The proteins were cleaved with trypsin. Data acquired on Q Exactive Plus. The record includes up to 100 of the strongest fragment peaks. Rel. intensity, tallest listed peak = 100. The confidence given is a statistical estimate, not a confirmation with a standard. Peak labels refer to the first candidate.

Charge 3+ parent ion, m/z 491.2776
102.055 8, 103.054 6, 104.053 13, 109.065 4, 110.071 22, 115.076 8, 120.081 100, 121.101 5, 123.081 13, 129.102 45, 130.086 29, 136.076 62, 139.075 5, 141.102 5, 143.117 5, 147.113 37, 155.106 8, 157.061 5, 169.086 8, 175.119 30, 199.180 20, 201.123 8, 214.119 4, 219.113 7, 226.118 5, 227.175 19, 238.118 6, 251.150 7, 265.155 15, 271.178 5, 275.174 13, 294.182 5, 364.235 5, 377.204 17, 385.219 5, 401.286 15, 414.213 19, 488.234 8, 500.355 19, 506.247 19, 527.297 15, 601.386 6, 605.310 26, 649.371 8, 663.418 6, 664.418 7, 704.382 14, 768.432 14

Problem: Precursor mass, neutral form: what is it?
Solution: Neutral mass = 3 × (m/z − 1.00728) = 1470.811 Da.

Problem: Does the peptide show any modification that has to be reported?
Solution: No reportable modification.

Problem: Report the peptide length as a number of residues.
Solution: Its length is 12 residues.

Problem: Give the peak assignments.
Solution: imm Y (136.076) | y(1)-H2O (129.102) | y(1) (147.113) | y(1)-NH3 (130.086) | y(5) (605.310) | imm H (110.071) | y(4) (506.247) | b(3) (414.213) | y(3) (377.204) | b(4) (527.297) | y(6) (704.382) | b(6) (768.432) | imm E (102.055) | y(4)-H2O (488.234) | int(LHL) (364.235)

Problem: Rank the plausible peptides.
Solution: YLHLLQVVETEK
Probability correct: 99%

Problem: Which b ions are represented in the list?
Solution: b3, b4 and b6.